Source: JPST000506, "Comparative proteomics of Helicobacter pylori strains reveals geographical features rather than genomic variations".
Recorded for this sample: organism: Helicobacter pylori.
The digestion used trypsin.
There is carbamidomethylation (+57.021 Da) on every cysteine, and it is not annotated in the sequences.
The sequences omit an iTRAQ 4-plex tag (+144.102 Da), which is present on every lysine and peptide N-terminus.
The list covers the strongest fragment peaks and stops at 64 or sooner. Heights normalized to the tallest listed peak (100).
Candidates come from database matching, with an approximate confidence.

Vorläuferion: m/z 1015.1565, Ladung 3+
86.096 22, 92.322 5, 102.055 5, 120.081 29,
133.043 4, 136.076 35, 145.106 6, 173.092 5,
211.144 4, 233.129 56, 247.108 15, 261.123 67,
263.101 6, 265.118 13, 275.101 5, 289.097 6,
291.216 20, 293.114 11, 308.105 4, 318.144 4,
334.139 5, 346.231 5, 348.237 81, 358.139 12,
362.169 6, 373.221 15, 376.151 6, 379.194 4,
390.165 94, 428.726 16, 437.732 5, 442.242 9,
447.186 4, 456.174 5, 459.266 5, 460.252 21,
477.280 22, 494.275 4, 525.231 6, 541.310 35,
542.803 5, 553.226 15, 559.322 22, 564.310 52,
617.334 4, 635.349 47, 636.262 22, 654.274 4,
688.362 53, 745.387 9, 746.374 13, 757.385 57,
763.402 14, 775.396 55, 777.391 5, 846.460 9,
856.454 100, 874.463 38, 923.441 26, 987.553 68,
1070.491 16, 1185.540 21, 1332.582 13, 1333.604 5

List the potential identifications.
LDSVESVLPYEYTAFDFCQASEGK - 0.99

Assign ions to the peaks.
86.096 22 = imm L/I, 92.322 5 = ?, 102.055 5 = imm E, 120.081 29 = imm F,
133.043 4 = imm C(cam), 136.076 35 = imm Y, 145.106 6 = ?, 173.092 5 = int TA,
211.144 4 = int LP, 233.129 56 = int PY-CO, 247.108 15 = int YT-H2O, 261.123 67 = int PY,
263.101 6 = int FD, 265.118 13 = int YT, 275.101 5 = int YE-H2O, 289.097 6 = int CQ,
291.216 20 = y1, 293.114 11 = int YE, 308.105 4 = int FC, 318.144 4 = ?,
334.139 5 = int AFD, 346.231 5 = ?, 348.237 81 = y2, 358.139 12 = ?,
362.169 6 = ?, 373.221 15 = b2, 376.151 6 = ?, 379.194 4 = ?,
390.165 94 = int PYE, 428.726 16 = ?, 437.732 5 = ?, 442.242 9 = b3-H2O,
447.186 4 = ?, 456.174 5 = int YEY, 459.266 5 = y3-H2O, 460.252 21 = b3,
477.280 22 = y3, 494.275 4 = ?, 525.231 6 = ?, 541.310 35 = b4-H2O,
542.803 5 = ?, 553.226 15 = int PYEY, 559.322 22 = b4, 564.310 52 = y4,
617.334 4 = y5-H2O, 635.349 47 = y5, 636.262 22 = ?, 654.274 4 = int PYEYT,
688.362 53 = b5, 745.387 9 = y6-H2O, 746.374 13 = y6-NH3, 757.385 57 = b6-H2O,
763.402 14 = y6, 775.396 55 = b6, 777.391 5 = ?, 846.460 9 = ?,
856.454 100 = b7-H2O, 874.463 38 = b7, 923.441 26 = y7, 987.553 68 = b8,
1070.491 16 = y8, 1185.540 21 = y9, 1332.582 13 = y10, 1333.604 5 = ?

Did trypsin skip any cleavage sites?
It has none.

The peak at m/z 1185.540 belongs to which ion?
m/z 1185.540 is y9: the last 9 residues (DFCQASEGK), charge 1+.